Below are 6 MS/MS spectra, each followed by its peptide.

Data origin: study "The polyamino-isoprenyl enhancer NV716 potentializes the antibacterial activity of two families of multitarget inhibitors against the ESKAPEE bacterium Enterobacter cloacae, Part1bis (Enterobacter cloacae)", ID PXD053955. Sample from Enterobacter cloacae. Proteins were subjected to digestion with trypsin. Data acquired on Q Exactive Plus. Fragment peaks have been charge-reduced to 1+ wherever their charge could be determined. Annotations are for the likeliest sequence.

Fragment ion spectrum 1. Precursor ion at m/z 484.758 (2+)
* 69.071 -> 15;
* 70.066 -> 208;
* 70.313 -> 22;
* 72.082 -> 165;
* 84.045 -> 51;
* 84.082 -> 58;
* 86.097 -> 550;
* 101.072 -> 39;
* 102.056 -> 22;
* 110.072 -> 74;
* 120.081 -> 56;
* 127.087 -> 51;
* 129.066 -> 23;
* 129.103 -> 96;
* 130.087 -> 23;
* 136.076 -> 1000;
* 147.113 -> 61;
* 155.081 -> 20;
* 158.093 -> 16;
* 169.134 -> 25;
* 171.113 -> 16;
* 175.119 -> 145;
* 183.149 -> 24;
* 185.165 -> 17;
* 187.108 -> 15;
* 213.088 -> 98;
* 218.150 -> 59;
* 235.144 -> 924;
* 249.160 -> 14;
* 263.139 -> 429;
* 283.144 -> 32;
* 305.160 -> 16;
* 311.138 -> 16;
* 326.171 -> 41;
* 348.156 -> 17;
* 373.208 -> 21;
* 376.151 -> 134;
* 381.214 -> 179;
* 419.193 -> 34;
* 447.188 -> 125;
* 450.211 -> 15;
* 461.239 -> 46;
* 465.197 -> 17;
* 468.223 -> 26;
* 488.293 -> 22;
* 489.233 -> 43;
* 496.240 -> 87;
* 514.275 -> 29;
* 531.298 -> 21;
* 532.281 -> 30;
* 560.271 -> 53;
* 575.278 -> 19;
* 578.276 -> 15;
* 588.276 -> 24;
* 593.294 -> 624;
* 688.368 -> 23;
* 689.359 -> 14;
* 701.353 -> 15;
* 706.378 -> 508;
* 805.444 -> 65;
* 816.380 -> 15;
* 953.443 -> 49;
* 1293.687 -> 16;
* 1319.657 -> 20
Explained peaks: 147.11 (y1), 218.15 (y2), 381.21 (y3), 496.24 (y4), 593.29 (y5), 706.38 (y6), 805.44 (y7), 263.14 (b2), 129.10 (y1-H2O), 130.09 (y1-NH3), 575.28 (y5-H2O), 688.37 (y6-H2O), 235.14 (a2), 213.09 (internal PD), 326.17 (internal LPD), 376.15 (internal PDY), 447.19 (internal PDYA), 489.23 (internal LPDY), 70.07 (imm(P)), 72.08 (imm(V)), 84.08 (imm(K-NH3)), 86.10 (imm(L/I)), 136.08 (imm(Y))
Best hit: YVLPDYAK (prob. 0.99)
Calculated mass: 967.5015 Da

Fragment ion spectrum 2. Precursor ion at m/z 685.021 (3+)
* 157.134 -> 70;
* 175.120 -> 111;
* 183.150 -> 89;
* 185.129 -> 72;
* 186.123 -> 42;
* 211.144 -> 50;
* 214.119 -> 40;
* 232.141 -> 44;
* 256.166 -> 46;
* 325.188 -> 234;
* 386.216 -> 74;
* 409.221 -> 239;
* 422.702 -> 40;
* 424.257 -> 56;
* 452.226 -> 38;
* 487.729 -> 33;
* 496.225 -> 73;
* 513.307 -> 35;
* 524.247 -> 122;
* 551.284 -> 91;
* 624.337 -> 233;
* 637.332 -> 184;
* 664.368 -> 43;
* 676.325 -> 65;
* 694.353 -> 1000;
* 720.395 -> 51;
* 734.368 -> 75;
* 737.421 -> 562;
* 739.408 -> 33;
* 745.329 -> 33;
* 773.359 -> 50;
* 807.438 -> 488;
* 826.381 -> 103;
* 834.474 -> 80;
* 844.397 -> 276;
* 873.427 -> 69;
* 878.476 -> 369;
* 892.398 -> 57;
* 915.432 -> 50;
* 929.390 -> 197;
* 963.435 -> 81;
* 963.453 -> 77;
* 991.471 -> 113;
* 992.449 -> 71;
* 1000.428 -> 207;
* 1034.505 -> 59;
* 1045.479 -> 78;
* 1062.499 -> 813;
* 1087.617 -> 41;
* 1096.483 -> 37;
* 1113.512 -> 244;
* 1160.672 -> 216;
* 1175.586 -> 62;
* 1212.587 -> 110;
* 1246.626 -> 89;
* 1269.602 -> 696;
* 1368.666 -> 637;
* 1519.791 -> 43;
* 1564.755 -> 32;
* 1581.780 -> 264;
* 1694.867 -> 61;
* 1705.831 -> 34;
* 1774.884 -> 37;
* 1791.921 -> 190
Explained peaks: 175.12 (y1), 409.22 (y3), 524.25 (y4), 637.33 (y5), 694.35 (y6), 807.44 (y7), 878.48 (y8), 773.36 (b7), 844.40 (b8), 422.70 (b8²⁺), 991.47 (b9), 1062.50 (b10), 1175.59 (b11), 1246.63 (b12), 826.38 (b8-H2O), 1045.48 (b10-NH3), 1034.51 (a10), 157.13 (internal AL-CO), 185.13 (internal AL), 256.17 (internal ALA)
Best hit: VGTHYNTAFALALGLDYAR (prob. 0.90) or VGTHYNTAFALALGIDYAR (prob. 0.10)
The sequence fits with Ile and with Leu.
Calculated mass: 2052.0429 Da

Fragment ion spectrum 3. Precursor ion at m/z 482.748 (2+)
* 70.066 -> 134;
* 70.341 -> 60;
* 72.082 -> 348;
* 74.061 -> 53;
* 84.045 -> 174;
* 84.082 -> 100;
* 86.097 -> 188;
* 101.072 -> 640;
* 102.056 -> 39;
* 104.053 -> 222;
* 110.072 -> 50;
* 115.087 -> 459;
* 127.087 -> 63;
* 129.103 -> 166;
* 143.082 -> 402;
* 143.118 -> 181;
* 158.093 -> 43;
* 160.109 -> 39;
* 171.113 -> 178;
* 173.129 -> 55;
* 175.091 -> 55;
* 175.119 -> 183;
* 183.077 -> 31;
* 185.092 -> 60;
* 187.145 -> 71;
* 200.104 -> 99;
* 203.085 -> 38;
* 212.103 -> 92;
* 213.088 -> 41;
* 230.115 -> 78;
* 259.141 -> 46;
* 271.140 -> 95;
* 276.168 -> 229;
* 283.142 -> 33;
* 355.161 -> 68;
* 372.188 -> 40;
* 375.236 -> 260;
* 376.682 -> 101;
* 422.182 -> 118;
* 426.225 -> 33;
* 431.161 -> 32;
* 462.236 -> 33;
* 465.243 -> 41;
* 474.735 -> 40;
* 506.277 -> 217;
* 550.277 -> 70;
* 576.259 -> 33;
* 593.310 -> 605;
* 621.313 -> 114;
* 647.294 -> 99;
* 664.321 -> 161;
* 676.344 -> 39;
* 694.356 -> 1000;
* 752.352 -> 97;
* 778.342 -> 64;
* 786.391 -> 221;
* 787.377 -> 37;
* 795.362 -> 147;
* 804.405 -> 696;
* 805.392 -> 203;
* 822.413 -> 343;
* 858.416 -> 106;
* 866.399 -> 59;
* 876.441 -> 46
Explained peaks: 175.12 (y1), 276.17 (y2), 375.24 (y3), 506.28 (y4), 593.31 (y5), 694.36 (y6), 822.41 (y7), 143.08 (b2), 271.14 (b3), 372.19 (b4), 158.09 (y1-NH3), 259.14 (y2-NH3), 676.34 (y6-H2O), 804.41 (y7-H2O), 805.39 (y7-NH3), 355.16 (b4-NH3), 115.09 (a2), 200.10 (internal AQ), 212.10 (internal QT-H2O), 230.12 (internal QT), 72.08 (imm(V)), 74.06 (imm(T)), 84.05 (imm(Q-NH3)), 101.07 (imm(Q)), 104.05 (imm(M))
Best hit: AAQTSMVTR (prob. 0.99)
Calculated mass: 963.4808 Da

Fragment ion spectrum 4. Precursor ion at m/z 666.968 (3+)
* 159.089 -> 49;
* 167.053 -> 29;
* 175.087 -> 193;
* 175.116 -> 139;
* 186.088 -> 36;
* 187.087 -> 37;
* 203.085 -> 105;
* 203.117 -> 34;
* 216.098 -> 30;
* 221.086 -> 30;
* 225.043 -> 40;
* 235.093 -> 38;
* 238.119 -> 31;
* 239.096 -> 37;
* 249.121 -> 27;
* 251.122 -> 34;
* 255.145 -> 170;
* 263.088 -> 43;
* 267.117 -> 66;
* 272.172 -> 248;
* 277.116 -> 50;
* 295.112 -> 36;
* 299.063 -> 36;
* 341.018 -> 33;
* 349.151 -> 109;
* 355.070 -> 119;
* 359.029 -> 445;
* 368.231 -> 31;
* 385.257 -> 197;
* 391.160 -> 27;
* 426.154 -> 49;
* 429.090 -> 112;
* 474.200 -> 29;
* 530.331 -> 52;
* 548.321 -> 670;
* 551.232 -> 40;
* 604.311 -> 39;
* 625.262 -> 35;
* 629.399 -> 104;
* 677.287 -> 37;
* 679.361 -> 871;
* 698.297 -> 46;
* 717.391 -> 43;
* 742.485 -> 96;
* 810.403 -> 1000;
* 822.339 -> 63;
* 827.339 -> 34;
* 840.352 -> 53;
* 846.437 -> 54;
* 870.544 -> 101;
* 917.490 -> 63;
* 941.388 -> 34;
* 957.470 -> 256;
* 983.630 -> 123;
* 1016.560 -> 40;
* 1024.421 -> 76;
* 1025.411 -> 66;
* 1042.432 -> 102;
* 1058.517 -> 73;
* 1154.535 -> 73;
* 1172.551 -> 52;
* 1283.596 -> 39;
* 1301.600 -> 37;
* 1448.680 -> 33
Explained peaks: 272.17 (y2), 385.26 (y3), 548.32 (y4), 679.36 (y5), 810.40 (y6), 957.47 (y7), 1058.52 (y8), 1172.55 (y9), 1301.60 (y10), 1448.68 (y11), 203.09 (b2), 551.23 (b5), 698.30 (b6), 827.34 (b7), 941.39 (b8), 1042.43 (b9), 255.15 (y2-NH3), 368.23 (y3-NH3), 1283.60 (y10-H2O), 1024.42 (b9-H2O), 1025.41 (b9-NH3), 175.09 (a2), 186.09 (internal GQ), 216.10 (internal NT), 235.09 (internal MM-CO), 263.09 (internal MM), 267.12 (internal MY-CO), 277.12 (internal FE), 295.11 (internal MY), 349.15 (internal YGQ), 391.16 (internal FEN), 426.15 (internal MMY)
Best hit: AMYGQFENTFMMYLPR (prob. 0.99)
Calculated mass: 1997.8838 Da

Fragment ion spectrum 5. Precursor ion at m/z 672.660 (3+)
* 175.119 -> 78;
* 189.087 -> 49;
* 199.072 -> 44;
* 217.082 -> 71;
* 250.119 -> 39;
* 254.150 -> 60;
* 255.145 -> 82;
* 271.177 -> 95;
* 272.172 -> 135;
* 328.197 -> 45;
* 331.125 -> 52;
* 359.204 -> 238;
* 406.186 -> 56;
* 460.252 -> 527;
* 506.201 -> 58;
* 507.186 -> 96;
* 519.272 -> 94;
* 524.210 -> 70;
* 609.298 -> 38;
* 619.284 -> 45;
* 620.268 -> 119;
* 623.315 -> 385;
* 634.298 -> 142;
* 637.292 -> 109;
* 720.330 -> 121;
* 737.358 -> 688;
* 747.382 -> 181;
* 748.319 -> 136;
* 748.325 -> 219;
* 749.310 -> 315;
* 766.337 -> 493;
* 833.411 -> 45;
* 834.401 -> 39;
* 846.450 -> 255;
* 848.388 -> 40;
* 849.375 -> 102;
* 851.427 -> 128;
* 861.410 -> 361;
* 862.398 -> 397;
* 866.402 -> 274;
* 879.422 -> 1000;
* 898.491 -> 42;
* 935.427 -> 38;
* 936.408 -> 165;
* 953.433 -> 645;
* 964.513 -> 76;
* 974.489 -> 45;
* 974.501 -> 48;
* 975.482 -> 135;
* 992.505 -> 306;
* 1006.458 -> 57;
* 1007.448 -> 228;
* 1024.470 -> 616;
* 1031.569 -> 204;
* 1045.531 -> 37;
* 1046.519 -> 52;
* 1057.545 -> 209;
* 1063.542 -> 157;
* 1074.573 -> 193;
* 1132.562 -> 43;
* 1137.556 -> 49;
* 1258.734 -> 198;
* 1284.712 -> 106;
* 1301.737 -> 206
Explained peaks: 175.12 (y1), 272.17 (y2), 359.20 (y3), 460.25 (y4), 623.32 (y5), 737.36 (y6), 866.40 (y7), 953.43 (y8), 1024.47 (y9), 1137.56 (y10), 524.21 (b4), 637.29 (b5), 766.34 (b6), 879.42 (b7), 992.51 (b8), 1063.54 (b9), 255.15 (y2-NH3), 720.33 (y6-NH3), 848.39 (y7-H2O), 849.38 (y7-NH3), 935.43 (y8-H2O), 936.41 (y8-NH3), 1006.46 (y9-H2O), 1007.45 (y9-NH3), 506.20 (b4-H2O), 507.19 (b4-NH3), 619.28 (b5-H2O), 620.27 (b5-NH3), 748.33 (b6-H2O), 749.31 (b6-NH3), 861.41 (b7-H2O), 862.40 (b7-NH3), 974.49 (b8-H2O), 975.48 (b8-NH3), 1045.53 (b9-H2O), 1046.52 (b9-NH3), 1132.56 (b10-H2O), 609.30 (a5), 851.43 (a7), 964.51 (a8), 189.09 (internal TS), 199.07 (internal SE-H2O), 217.08 (internal SE), 331.13 (internal SEN)
Best hit: QEEHIELIASENYTSPR (prob. 0.99)
Calculated mass: 2014.9596 Da

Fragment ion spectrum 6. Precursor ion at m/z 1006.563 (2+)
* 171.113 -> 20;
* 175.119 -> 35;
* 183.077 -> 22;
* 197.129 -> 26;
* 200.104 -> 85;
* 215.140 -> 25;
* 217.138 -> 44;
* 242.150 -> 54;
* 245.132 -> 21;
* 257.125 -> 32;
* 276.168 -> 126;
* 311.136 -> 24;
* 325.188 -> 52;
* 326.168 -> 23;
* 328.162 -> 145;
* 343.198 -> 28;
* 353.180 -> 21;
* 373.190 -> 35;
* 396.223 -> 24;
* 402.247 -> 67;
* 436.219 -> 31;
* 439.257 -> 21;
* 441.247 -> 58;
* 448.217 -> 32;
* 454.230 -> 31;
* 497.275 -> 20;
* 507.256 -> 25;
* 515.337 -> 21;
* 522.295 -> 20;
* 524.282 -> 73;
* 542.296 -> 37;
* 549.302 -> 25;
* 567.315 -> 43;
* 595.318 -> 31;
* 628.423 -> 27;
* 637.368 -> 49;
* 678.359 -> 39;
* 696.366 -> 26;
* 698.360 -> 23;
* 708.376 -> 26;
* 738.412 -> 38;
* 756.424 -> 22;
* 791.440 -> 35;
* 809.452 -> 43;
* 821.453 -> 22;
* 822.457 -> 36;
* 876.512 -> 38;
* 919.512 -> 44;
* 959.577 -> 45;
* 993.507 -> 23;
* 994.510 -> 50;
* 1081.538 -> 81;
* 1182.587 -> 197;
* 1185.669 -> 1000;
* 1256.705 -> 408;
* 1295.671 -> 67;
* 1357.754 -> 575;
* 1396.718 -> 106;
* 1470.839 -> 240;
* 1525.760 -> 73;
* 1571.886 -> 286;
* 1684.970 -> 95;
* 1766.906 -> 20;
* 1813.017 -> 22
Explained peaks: 175.12 (y1), 402.25 (y4), 515.34 (y5), 959.58 (y9), 1185.67 (y11), 1256.71 (y12), 1357.75 (y13), 1470.84 (y14), 1571.89 (y15), 1684.97 (y16), 1813.02 (y17), 200.10 (b2), 328.16 (b3), 441.25 (b4), 542.30 (b5), 756.42 (b7), 183.08 (b2-NH3), 311.14 (b3-NH3), 524.28 (b5-H2O), 637.37 (b6-H2O), 738.41 (b7-H2O), 809.45 (b8-H2O), 171.11 (internal IG), 197.13 (internal LT-H2O), 215.14 (internal LT), 242.15 (internal QL), 257.13 (internal QQ), 325.19 (internal QLT-H2O), 343.20 (internal QLT)
Best hit: AQQLTLTAPEMTVLIGGLR (prob. 0.99)
Calculated mass: 2011.1136 Da